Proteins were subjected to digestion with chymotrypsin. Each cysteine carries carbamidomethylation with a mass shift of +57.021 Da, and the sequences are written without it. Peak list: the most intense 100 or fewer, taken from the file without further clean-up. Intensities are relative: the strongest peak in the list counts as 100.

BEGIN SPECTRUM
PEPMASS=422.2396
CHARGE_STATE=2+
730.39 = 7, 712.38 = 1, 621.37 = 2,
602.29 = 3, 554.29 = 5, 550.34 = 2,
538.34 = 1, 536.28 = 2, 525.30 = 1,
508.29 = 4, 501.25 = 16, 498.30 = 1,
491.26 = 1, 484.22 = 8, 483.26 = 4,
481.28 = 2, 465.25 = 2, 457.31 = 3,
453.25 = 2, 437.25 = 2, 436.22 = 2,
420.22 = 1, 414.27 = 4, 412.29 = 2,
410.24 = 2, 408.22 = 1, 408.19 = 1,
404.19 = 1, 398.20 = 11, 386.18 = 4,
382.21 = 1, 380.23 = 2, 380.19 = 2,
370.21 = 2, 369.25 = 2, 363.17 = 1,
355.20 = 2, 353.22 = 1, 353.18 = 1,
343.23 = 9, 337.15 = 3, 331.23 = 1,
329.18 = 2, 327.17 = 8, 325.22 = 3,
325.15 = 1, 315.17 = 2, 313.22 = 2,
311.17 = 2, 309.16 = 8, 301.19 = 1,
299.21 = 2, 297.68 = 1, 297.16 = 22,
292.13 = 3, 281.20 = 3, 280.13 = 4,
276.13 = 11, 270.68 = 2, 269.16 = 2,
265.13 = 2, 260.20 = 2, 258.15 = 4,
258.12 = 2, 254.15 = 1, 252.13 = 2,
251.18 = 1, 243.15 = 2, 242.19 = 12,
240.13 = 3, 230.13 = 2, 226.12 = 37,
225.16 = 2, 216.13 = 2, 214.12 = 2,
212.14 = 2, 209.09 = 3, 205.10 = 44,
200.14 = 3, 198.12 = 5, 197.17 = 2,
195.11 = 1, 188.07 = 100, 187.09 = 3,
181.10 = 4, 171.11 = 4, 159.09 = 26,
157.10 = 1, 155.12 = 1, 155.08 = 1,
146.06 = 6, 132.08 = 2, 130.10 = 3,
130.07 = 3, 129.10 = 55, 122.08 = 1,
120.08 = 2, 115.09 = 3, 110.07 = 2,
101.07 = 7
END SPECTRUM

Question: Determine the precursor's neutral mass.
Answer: Mass (neutral) 842.465 Da, computed as (m/z − 1.00728) × 2.

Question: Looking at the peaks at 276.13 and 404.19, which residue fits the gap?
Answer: The spacing comes out at 128.06. That corresponds to glutamine (Q), residue mass 128.06.

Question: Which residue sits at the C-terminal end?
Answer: Tryptophan (W)

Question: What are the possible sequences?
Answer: IKTPQAW
Probability: 99%

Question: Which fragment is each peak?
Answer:
101.07  immonium Q
159.09  immonium W
187.09  y1-18
205.10  y1
225.16  b2-17
242.19  b2
258.12  y2-18
276.13  y2
297.16  internal PQA
309.16  internal TPQ-18
325.22  b3-18
327.17  internal TPQ
343.23  b3
386.18  y3-18
398.20  internal TPQA
404.19  y3
484.22  y4-17
501.25  y4
550.34  b5-18
602.29  y5
621.37  b6-18
712.38  y6-18
730.39  y6

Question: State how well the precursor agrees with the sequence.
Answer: Calculation gives m/z 422.2398, hence an error of -0.5 ppm.

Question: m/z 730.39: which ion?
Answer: You are looking at y6 at m/z 730.39, which corresponds to the last 6 residues (KTPQAW), charge 1+.